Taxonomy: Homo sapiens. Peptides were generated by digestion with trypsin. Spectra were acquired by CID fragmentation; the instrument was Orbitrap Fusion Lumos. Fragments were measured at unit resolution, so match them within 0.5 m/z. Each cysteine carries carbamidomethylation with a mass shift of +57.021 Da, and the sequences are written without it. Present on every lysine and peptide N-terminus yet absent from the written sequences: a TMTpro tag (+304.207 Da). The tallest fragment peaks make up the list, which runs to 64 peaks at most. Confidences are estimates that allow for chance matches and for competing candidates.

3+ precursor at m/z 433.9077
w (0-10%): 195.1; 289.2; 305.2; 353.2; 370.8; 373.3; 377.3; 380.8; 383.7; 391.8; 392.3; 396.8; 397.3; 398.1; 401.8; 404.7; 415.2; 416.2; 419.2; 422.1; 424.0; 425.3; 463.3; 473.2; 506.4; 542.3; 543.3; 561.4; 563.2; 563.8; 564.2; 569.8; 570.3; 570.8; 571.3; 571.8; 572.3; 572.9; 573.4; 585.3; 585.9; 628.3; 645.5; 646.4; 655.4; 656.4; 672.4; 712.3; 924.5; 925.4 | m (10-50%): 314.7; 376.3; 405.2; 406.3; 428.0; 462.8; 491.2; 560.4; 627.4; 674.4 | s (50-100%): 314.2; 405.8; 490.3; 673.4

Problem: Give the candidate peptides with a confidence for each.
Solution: APSIHGGSGGR - very high

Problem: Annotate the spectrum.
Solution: 305.2 -> y7-H2O²⁺, 314.2 -> y7²⁺, 370.8 -> y8²⁺, 376.3 -> y4 or b1, 396.8 -> b5-H2O²⁺, 405.2 -> y9-H2O²⁺, 405.8 -> b5²⁺, 415.2 -> y5-H2O, 416.2 -> y5-NH3, 425.3 -> b6-H2O²⁺, 428.0 -> precursor-H2O³⁺, 462.8 -> y10²⁺ or b7²⁺, 490.3 -> y6, 491.2 -> y6+i, 506.4 -> b8²⁺, 542.3 -> b3-H2O, 543.3 -> b3-H2O+i, 560.4 -> b3, 561.4 -> b3+i, 627.4 -> y7, 628.3 -> y7+i, 645.5 -> a4, 655.4 -> b4-H2O, 656.4 -> b4-H2O+i, 673.4 -> b4, 674.4 -> b4+i

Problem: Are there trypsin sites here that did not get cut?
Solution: There are none.

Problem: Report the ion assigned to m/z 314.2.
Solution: m/z: 314.2 | Ion: y7²⁺ | Description: the last 7 residues (HGGSGGR), charge 2+